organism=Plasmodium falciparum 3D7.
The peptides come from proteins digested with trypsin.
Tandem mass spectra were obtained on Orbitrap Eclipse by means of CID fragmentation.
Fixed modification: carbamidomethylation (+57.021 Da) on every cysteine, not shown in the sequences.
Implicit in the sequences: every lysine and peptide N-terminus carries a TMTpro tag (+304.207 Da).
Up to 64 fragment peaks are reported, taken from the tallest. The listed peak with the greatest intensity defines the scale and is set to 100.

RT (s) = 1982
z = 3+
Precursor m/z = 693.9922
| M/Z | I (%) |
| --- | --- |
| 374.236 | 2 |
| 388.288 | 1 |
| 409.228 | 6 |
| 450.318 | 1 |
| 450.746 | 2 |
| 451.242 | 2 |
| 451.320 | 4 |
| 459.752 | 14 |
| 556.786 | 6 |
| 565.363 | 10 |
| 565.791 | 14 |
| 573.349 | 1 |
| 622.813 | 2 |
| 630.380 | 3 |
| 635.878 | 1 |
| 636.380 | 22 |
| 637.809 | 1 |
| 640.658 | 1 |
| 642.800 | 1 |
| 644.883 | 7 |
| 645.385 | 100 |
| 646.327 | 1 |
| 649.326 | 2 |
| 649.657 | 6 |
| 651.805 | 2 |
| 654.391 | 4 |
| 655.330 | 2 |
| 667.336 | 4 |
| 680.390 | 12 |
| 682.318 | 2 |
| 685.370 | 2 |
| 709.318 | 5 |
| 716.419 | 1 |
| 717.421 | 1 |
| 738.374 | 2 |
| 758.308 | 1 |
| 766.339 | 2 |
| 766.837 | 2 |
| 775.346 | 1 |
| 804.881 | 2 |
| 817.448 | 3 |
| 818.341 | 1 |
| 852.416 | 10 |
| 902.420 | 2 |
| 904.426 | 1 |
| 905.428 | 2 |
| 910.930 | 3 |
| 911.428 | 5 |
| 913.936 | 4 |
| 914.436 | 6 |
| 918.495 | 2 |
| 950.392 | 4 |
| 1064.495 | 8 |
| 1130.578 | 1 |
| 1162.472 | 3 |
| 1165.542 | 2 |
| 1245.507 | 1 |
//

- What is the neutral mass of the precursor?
  Take the m/z, subtract 1.00728, multiply what remains by 3, and you get 2078.955 Da.

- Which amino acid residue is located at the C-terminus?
  K, lysine.

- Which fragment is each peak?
  y1+ (451.320), y2+ (565.363), y3+ (680.390), y4+ (817.448), y4++ (409.228), y5+ (918.495), y5++ (459.752), y7+ (1130.578), y7++ (565.791), y8++ (622.813), y11++ (804.881), b5+ (950.392), b7+ (1162.472), b10++ (758.308), y5-H2O++ (450.746), y5-NH3++ (451.242), y7-H2O++ (556.786), b4-H3PO4+ (738.374), b4-H2O+ (818.341), b5-H3PO4+ (852.416), b7-H3PO4+ (1064.495), b8-H3PO4+ (1165.542), b8-H2O+ (1245.507), b9-H3PO4++ (651.805), b10-H3PO4++ (709.318), b11-H3PO4++ (766.339), b11-H3PO4++ isotope (766.837)

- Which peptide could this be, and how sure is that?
  S[Phospho]NSYNPDTHDNK [probable, 95%]

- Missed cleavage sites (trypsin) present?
  Missed sites: 0.

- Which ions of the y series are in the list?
  y1, y2, y3, y4, y5, y7, y8 and y11.

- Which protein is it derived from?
  Protein transport protein SEC7, putative (PF3D7_1442900, Q8IL42), residues 985 to 996.